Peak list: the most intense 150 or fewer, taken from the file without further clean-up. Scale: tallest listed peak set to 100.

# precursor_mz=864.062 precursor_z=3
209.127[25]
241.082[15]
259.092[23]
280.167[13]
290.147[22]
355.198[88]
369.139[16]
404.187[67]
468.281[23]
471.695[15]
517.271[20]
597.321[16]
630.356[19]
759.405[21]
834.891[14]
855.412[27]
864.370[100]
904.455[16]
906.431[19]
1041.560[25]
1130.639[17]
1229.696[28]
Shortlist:
- (+42.01)-IAQLEEELEEEQSNM(+15.99)ELLNDR: strong
Molecular formula: C106H172N28O45S
Share of listed intensity explained: 61%
Backbone bonds with an ion: 10 of 20
Species: Mus musculus
Residues whose order the peaks leave open: I1-Q3, L8-N14, D20-R21
Interpreted peaks: y2 +DR 290.147, y3 +N 404.187, y4 +L 517.271, y5 +L 630.356, y6 +E 759.405, y7 +M(+15.99) 906.431, b3 +(+42.01)-IAQ 355.198, b4 +L 468.281, b5 +E 597.321, b7 +EE 855.412, b2-H2O 209.127, EE-H2O internal 241.082, EE internal 259.092

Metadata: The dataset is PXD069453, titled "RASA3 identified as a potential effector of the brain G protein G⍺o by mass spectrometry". Organism(s): Mus musculus. The proteins underwent trypsin digestion. The data come from Q Exactive Plus.